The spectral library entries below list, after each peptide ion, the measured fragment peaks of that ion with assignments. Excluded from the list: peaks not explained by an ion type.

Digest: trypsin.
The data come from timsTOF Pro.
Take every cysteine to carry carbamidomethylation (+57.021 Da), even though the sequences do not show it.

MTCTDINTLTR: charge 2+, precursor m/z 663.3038
375.109	5	b_3-18
377.109	13	CTD internal
458.248	10	y_8-18(2+)
476.160	7	b_4-18
490.295	15	y_4
547.261	19	y_9(2+)
597.785	7	y_10(2+)
604.333	73	y_5
609.195	21	b_5
654.298	24	precursor-18(2+)
700.397	7	y_6-17
717.416	71	y_6
832.444	100	y_7
933.491	85	y_8
1093.519	61	y_9
1194.574	6	y_10
1195.571	8	y_10+i
Assignment confidence: 0.99

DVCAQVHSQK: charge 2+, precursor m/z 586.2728
362.200	100	y_3
436.220	20	AQVH internal
479.223	20	y_8(2+)
481.247	37	y_4-18
482.227	33	y_4-17
499.254	24	y_4
574.219	46	b_5
577.761	17	precursor-17(2+)
598.323	25	y_5
726.382	75	y_6
779.400	35	y_7-18
797.414	36	y_7
957.441	100	y_8
Assignment confidence: 0.99